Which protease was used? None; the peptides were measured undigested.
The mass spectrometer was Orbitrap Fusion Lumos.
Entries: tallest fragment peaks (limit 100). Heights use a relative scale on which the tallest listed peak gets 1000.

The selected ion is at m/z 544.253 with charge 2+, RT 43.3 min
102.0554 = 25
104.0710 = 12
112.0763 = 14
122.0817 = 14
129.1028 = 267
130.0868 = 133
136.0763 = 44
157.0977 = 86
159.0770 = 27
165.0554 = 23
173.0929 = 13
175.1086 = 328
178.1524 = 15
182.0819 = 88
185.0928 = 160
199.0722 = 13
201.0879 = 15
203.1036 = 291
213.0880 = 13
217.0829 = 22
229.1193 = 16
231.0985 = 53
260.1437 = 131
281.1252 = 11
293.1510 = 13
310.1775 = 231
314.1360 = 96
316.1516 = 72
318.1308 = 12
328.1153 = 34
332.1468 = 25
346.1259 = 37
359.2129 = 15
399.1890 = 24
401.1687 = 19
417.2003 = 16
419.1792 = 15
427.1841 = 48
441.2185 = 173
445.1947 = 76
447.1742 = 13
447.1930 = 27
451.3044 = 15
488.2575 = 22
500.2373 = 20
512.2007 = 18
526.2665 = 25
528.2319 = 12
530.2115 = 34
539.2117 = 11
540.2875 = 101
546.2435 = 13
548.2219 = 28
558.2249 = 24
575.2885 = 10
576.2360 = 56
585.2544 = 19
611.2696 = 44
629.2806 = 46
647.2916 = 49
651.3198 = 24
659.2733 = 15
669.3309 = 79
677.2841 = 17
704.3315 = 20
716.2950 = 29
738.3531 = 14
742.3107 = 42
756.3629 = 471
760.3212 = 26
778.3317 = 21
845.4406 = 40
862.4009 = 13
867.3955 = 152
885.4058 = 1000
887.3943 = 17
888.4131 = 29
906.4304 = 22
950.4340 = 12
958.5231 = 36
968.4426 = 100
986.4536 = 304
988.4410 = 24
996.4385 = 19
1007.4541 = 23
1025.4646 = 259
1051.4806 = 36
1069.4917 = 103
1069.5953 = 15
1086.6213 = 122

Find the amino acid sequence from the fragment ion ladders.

Precursor (2+) at m/z 544.253: neutral mass 1086.491 Da.

Here is the y series, read from the C-terminus and starting from water plus a proton (19.018):
y1 182.0819: +163.0641 = Y
y2 310.1775: +128.0956 = K
y3 441.2185: +131.0410 = M
y4 540.2875: +99.0690 = V
y5 669.3309: +129.0434 = E
y6 756.3629: +87.0320 = S
y7 885.4058: +129.0429 = E
y8 986.4536: +101.0478 = T
What remains between the final y ion and the whole peptide (MH+)? 101.05 = T

Stepping through the b ions from the N-terminus, beginning from a proton (1.007):
b2 203.1036: +202.0963 = a mass that would fit A + M, or C + V, or T + T
b3 332.1468: +129.0432 = E
b4 419.1792: +87.0324 = S
b5 548.2219: +129.0427 = E
b6 647.2916: +99.0697 = V
b7 778.3317: +131.0401 = M
b8 906.4304: +128.0987 = K
Interval from the last b ion to the full peptide (MH+ less H2O): 163.06 = Y

Match: TTESEVMKY, calculated mass 1086.490 Da.

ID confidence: 99%
Ion assignments:
mz,ion
102.0554,imm. E
136.0763,imm. Y
175.1086,a2
182.0819,y1
185.0928,b2-H2O
199.0722,internal-ES-H2O
203.1036,b2
213.0880,internal-TE-H2O
217.0829,internal-ES
229.1193,internal-EV
231.0985,internal-TE
260.1437,internal-MK
293.1510,y2-NH3
310.1775,y2
314.1360,b3-H2O
316.1516,internal-SEV
318.1308,internal-TES
328.1153,internal-ESE-H2O
332.1468,b3
346.1259,internal-ESE
359.2129,internal-VMK
401.1687,b4-H2O
419.1792,b4
441.2185,y3
445.1947,internal-ESEV
447.1742,internal-TESE
447.1930,internal-SEVM
488.2575,internal-EVMK
530.2115,b5-H2O
540.2875,y4
548.2219,b5
629.2806,b6-H2O
647.2916,b6
651.3198,y5-H2O
669.3309,y5
738.3531,y6-H2O
756.3629,y6
760.3212,b7-H2O
778.3317,b7
867.3955,y7-H2O
885.4058,y7
888.4131,b8-H2O
906.4304,b8
968.4426,y8-H2O
986.4536,y8